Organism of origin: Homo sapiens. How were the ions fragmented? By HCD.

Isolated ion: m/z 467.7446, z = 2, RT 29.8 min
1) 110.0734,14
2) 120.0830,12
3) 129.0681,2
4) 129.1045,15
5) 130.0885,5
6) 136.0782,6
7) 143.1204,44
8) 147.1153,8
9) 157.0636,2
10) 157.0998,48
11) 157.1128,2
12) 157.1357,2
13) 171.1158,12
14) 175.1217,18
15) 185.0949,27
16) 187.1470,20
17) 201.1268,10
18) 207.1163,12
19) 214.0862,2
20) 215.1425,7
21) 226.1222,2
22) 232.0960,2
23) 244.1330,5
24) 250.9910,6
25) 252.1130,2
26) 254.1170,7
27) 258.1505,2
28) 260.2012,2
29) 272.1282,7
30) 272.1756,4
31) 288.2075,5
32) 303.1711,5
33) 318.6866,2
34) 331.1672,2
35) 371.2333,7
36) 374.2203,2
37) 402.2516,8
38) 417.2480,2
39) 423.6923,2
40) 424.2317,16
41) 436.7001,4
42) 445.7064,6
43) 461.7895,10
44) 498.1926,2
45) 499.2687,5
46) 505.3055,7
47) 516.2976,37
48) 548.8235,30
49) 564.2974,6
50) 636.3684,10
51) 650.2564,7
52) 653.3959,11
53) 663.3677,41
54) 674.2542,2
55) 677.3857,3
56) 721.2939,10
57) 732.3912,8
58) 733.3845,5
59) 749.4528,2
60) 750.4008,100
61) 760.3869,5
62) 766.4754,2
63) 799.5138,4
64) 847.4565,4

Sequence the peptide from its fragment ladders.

The precursor at m/z 467.7446, charge 2+, has a neutral mass of 933.475 Da.

y series (read from the C-terminus; start 19.018, water plus a proton):
y1 175.1217: +156.1039 = R
y2 288.2075: +113.0858 = L/I
y3 402.2516: +114.0441 = N
y4 516.2976: +114.0460 = N
y5 663.3677: +147.0701 = F
y6 750.4008: +87.0331 = S
y7 847.4565: +97.0557 = P
What remains between the final y ion and the whole peptide (MH+)? 87.03 = S

Beginning at a proton (1.007), read the b ions from the N-terminus:
b2 185.0949: +184.0876 = a mass that would fit P + S
b3 272.1282: +87.0333 = S

Peptide match SPSFNNLR; calc. mass 933.467 Da. The masses do not tell L from I, so that choice is not read from the ladders.

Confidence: confident
Peak identities: 175.1217 -> y(1) | 288.2075 -> y(2) | 402.2516 -> y(3) | 516.2976 -> y(4) | 663.3677 -> y(5) | 750.4008 -> y(6) | 847.4565 -> y(7) | 424.2317 -> y(7)++ | 185.0949 -> b(2) | 272.1282 -> b(3) | 499.2687 -> y(4)-NH3 | 732.3912 -> y(6)-H2O | 254.1170 -> b(3)-H2O | 157.0998 -> a(2) | 244.1330 -> a(3) | 120.0830 -> imm F